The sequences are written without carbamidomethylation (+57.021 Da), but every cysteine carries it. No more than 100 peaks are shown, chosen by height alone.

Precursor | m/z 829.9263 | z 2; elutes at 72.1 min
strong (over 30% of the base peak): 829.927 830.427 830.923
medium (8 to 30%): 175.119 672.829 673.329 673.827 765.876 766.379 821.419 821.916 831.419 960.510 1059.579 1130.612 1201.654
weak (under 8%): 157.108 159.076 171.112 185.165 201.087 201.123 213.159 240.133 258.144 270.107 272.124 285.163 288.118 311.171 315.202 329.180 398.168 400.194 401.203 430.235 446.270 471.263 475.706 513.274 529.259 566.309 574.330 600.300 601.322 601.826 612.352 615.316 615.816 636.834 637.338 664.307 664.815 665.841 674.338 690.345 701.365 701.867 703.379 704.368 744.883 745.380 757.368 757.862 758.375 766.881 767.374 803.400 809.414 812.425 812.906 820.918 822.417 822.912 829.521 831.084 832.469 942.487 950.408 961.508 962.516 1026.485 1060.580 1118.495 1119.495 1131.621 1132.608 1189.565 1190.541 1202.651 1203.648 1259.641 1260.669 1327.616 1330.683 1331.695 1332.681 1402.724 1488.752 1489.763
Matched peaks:
830.43 p²⁺ iso1
830.92 p²⁺ iso2
829.93 p²⁺
831.42 p²⁺ iso3
672.83 b(11)²⁺
673.33 b(11)²⁺ iso1
821.92 p-NH3²⁺ iso1
821.42 p-NH3²⁺
673.83 b(11)²⁺ iso2
400.19 b(3)
822.42 p-NH3²⁺ iso2
315.20 y(3)
820.92 p-H2O²⁺
942.49 b(8)
822.91 p-NH3²⁺ iso3
664.82 b(11)-NH3²⁺ iso1
1259.64 y(11)
615.32 b(10)²⁺
664.31 b(11)-NH3²⁺
513.27 b(4)
201.12 y(2)-NH3
612.35 b(5)
1327.62 b(11)-NH3
285.16 b(2)
430.24 y(4)
Proposed peptides: {"RQDIVAQMMRDPAK": "very likely, 95%"}
Mods: none | Elemental formula: C68H119N23O21S2 | Mass error: -0.7 ppm | Matched intensity: 58% | Bonds covered: 7 of 13 | Source protein: NADH-quinone oxidoreductase subunit J (nuoJ, Q5LPT2) | Residues: 174-187 | Protein's organism: Ruegeria pomeroyi | Neutral mass: 1657.838 Da | Order not fixed by the main ion series: R1-Q2, A6-M8, M9-R10, P12-K14
Further peaks fit a co-eluting peptide: GLSAEAAVEKEQSLAR, charge 2, m/z 829.93; its peaks: b(2) 171.11, y(1) 175.12, b(3) 258.14, b(4) 329.18, y(4) 446.27, b(6) 529.26, y(5) 574.33, b(7) 600.30, y(8) 960.51, y(9) 1059.58, y(10) 1130.61, y(11) 1201.65

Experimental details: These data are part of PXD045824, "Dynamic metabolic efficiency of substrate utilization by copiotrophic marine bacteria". Organisms in this study: Alteromonas macleodii and Ruegeria pomeroyi DSS-3. Digested with trypsin. Acquisition instrument: Orbitrap Fusion.